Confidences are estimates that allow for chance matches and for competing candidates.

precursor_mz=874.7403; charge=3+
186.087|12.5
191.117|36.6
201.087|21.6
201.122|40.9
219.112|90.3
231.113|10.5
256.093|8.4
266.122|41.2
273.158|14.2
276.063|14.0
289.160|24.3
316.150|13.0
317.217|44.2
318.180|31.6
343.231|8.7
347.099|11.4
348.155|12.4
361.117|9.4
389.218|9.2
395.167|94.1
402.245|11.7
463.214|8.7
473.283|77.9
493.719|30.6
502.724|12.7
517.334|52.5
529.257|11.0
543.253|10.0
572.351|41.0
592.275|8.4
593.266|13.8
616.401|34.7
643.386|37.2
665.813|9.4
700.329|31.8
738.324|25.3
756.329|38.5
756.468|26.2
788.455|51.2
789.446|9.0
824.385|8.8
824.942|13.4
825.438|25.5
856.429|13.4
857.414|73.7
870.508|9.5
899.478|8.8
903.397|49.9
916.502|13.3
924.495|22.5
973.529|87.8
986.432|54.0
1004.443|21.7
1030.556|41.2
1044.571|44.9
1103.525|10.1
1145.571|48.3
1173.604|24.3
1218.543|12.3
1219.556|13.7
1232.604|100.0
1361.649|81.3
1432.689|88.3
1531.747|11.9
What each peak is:
317.217 → y3 +GIK
517.334 → y5 +SI
616.401 → y6 +V
788.455 → y8 +GD
916.502 → y9 +Q
973.529 → y10 +G
1044.571 → y11 +A
1173.604 → y12 +E
266.122 → b2 +[Carbamidomethyl]-AH
395.167 → b3 +E
593.266 → b5 +PT
756.329 → b6 +Y
903.397 → b7 +F
1004.443 → b8 +T
502.724 → b8^2
1103.525 → b9 +V
1218.543 → b10 +D
899.478 → y9-17
738.324 → b6-18
986.432 → b8-18
493.719 → b8-18^2
543.253 → b9-18^2
316.150 → TVD internal
347.099 → DC[Carbamidomethyl]A internal
361.117 → C[Carbamidomethyl]AE internal
463.214 → FTVD internal
1219.556 → b10 isotope
Peptide matches:
  [Carbamidomethyl]-AHEPTYFTVDC[Carbamidomethyl]AEAGQGDVSIGIK, 65%
  AH[Carbamidomethyl]EPTYFTVDC[Carbamidomethyl]AEAGQGDVSIGIK, 10%
Neutral mass: 2621.199 Da

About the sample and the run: The sample was prepared from Homo sapiens. Enzymatic digestion was performed using trypsin. Tandem mass spectra were obtained on Q Exactive by means of HCD fragmentation.